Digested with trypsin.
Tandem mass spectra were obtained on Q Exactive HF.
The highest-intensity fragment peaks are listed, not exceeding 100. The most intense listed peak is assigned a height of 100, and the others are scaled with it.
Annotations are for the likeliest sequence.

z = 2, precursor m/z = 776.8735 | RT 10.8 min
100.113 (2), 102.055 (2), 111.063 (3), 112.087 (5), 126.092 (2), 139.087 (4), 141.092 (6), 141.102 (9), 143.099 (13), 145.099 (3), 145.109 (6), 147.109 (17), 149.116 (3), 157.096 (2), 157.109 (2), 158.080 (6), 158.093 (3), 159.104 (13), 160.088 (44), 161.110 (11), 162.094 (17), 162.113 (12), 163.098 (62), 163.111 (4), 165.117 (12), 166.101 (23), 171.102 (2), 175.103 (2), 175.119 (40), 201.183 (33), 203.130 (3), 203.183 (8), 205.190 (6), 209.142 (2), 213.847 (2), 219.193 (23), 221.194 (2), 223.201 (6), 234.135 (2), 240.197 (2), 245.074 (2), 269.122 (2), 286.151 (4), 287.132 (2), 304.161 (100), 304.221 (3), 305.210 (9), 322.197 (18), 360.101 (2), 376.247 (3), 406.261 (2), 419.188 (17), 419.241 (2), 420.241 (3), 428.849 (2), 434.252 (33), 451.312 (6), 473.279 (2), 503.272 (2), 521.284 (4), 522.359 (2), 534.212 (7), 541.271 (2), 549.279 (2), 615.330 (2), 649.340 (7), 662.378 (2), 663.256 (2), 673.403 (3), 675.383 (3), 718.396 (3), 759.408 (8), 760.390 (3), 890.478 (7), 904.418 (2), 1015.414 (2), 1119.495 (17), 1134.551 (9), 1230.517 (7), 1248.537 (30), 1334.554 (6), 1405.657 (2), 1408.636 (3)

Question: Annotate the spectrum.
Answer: y1 at 175.119, y2 at 304.161, y3 at 419.188, y4 at 534.212, y5 at 663.256, y9 at 1119.495, b1 at 434.252, b2 at 521.284, b3 at 649.340, b5 at 890.478, b7 at 1134.551, y1-H2O at 157.109, y1-NH3 at 158.093, y2-H2O at 286.151, y2-NH3 at 287.132, y8-NH3 at 1015.414, b2-H2O at 503.272, a1 at 406.261, internal EDD at 360.101, immonium E at 102.055, immonium R-NH3 at 112.087, cleaved tag at 305.210

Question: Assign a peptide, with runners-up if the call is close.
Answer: [iTRAQ8plex]-ESQQIEDDER (99%)

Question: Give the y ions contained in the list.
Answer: y1, y2, y3, y4, y5 and y9.